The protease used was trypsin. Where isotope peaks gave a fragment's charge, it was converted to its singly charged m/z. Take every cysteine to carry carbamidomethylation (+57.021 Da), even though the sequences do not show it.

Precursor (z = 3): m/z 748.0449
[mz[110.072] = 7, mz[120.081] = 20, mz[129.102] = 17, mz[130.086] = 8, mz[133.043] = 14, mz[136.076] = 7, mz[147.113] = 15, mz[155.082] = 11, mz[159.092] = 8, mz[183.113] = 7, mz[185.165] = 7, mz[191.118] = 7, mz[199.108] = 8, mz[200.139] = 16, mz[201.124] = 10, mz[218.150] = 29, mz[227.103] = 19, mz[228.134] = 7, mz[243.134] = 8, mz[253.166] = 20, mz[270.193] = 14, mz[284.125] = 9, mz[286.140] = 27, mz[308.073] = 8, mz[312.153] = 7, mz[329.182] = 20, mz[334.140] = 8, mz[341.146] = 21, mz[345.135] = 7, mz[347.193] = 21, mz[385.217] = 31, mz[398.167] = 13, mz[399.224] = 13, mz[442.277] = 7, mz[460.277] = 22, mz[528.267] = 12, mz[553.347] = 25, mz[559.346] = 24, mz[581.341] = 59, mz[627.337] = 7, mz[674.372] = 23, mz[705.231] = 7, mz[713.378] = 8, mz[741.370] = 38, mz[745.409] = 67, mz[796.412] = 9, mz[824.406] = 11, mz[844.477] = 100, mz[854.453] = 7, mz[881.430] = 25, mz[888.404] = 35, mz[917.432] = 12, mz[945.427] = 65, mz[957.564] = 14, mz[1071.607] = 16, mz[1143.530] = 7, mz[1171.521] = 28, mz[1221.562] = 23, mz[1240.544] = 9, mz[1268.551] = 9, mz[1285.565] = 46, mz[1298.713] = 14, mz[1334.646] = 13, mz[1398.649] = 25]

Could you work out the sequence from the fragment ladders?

The precursor's neutral mass is 2241.113 Da, given m/z 748.0449 and charge 3+.

In the y series, reading runs from the C-terminus and begins at water plus a proton (19.018):
y1 147.113: +128.095 = K
y2 218.150: +71.037 = A
y3 347.193: +129.043 = E
y4 460.277: +113.084 = L/I
y5 559.346: +99.069 = V
y6 674.372: +115.026 = D
y7 745.409: +71.037 = A
y8 844.477: +99.068 = V
y9 957.564: +113.087 = L/I
y10 1071.607: +114.043 = N
Between the last y ion and the whole peptide (MH+): 1170.51 = a gap (residues unknown)

Take a proton (1.007) as the start and read the b series from the N-terminus:
b2 270.193: +269.186 = possibly L/I + R
b3 385.217: +115.024 = D
b5 581.341: +196.124 = possibly P + V
b6 741.370: +160.029 = C(+57.02)
b7 888.404: +147.034 = M(+15.99)
b8 945.427: +57.023 = G
b10 1171.521: +226.094 = possibly E + P
b11 1285.565: +114.044 = N
b12 1398.649: +113.084 = L/I

So far the sequence reads <269.186>D<196.124>CM[Oxidation]G<226.094>NLVADVLEAK, with masses in place of the unread parts. I and L are not distinguished.

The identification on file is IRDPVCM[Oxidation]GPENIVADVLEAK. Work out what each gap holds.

IR accounts for the 269.186 gap (calc. 269.185).
PV accounts for the 196.124 gap (calc. 196.121).
PE accounts for the 226.094 gap (calc. 226.095).
Total: 2241.113 Da calculated, 2241.113 Da from the precursor.

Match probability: 99%
Assignments: 129.102 y1-H2O; 130.086 y1-NH3; 133.043 imm(C(cam)); 147.113 y1; 155.082 GP internal; 199.108 PE-CO internal; 200.139 y2-H2O; 201.124 y2-NH3; 218.150 y2; 227.103 PE internal; 228.134 NI internal; 243.134 LE internal; 253.166 b2-NH3; 270.193 b2; 284.125 GPE internal; 286.140 VAD internal; 308.073 CM[Oxidation] internal; 312.153 DPV internal; 329.182 y3-H2O; 341.146 PEN internal; 347.193 y3; 385.217 b3; 398.167 GPEN internal; 399.224 IVAD internal; 460.277 y4; 553.347 a5; 559.346 y5; 581.341 b5; 674.372 y6; 713.378 a6; 741.370 b6; 745.409 y7; 824.406 b7-CH4SO; 844.477 y8; 881.430 b8-CH4SO; 888.404 b7; 917.432 a8; 945.427 b8; 957.564 y9; 1071.607 y10; 1143.530 a10; 1171.521 b10; 1221.562 b11-CH4SO; 1268.551 b11-NH3; 1285.565 b11; 1334.646 b12-CH4SO; 1398.649 b12